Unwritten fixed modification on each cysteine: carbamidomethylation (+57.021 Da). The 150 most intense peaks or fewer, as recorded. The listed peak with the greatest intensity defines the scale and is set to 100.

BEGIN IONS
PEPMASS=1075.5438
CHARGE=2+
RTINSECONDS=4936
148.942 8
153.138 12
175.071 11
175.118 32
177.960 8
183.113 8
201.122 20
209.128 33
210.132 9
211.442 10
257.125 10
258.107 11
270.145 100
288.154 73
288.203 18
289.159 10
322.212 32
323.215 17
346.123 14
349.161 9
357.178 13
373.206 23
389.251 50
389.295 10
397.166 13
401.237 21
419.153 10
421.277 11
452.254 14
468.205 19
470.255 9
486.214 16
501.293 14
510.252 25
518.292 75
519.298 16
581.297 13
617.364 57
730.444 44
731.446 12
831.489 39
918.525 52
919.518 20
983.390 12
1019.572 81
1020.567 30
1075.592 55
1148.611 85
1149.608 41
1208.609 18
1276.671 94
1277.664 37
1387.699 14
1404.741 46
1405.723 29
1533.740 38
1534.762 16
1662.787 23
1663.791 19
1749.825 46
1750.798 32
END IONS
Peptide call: SSLLSEEQQETSTLVETIR
Probability: 0.99
Lower-ranked matches: nothing close
Error: -0.9 ppm
Share of listed intensity explained: 69%
Backbone bonds with an ion: 15 of 18
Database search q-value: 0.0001
From protein: DENN domain-containing protein 4C (DENND4C, Q5VZ89)
Protein's organism: Homo sapiens
Observed mass: 2149.073 Da
Order taken from the database: S5-E7
Marked peaks: b2 175.07, y1 175.12, internal SL-H2O 183.11, internal SL 201.12, internal QQ 257.13, internal EQ 258.11, b3-H2O 270.15, b3 288.15, y2 288.20, b3 13C 289.16, internal SEE 346.12, y3 389.25, b4 401.24, b5-H2O 470.26, y4 518.29, y4 13C 519.30, y5 617.36, y6 730.44, y6 13C 731.45, y7 831.49, y8 918.53, y9 1019.57, y9 13C 1020.57, y10 1148.61, y10 13C 1149.61, y11 1276.67, y11 13C 1277.66, y12-NH3 1387.70, y12 1404.74, b14 1533.74, y15 1749.83

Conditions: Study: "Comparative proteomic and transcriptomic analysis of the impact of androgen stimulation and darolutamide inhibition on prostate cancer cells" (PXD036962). Origin (species): Homo sapiens. The sample: strain: VCaP; material: prostate cancer cell line. Enzyme used for proteolysis: trypsin. Acquired on Q Exactive Plus with HCD.